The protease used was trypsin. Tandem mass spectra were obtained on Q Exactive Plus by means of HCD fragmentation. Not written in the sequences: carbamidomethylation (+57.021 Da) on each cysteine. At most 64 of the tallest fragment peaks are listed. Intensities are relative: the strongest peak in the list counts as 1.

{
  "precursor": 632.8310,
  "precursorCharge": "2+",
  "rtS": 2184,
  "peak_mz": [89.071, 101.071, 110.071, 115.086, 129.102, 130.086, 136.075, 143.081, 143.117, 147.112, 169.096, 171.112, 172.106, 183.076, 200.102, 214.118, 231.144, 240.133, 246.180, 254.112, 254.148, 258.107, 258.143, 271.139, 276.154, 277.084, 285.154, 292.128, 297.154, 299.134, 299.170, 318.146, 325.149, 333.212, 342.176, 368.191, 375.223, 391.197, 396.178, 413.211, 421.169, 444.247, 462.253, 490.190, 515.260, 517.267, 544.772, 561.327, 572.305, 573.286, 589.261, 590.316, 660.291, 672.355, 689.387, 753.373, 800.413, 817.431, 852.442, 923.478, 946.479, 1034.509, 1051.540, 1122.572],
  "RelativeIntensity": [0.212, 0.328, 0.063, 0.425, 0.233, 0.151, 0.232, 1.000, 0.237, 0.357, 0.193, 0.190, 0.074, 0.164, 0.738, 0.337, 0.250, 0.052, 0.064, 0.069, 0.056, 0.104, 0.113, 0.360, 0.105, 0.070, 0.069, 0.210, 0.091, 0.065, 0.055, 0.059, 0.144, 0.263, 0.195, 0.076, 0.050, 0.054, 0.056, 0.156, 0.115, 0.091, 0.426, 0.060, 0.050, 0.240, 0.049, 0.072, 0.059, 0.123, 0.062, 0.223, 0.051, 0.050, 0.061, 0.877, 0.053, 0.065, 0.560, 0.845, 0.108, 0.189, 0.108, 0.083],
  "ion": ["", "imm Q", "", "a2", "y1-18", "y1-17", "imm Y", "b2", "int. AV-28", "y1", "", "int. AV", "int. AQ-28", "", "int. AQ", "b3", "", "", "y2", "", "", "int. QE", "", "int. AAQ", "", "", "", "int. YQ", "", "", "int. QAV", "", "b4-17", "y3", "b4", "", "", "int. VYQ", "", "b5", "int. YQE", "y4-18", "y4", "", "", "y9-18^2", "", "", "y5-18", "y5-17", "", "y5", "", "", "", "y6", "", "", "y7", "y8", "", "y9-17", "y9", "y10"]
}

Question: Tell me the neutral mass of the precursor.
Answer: The expression (m/z − 1.00728) × 2 evaluates to 1263.647 Da.

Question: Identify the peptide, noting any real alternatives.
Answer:
1. AAAQAVYQESVK (99%)

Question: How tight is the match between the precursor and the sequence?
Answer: Theory gives m/z 632.8302; the error is then +1.2 ppm.

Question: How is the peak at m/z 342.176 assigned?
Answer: Assignment for m/z 342.176: b4, i.e. the first 4 residues (AAAQ), charge 1+.

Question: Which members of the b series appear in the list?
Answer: b2, b3, b4 and b5.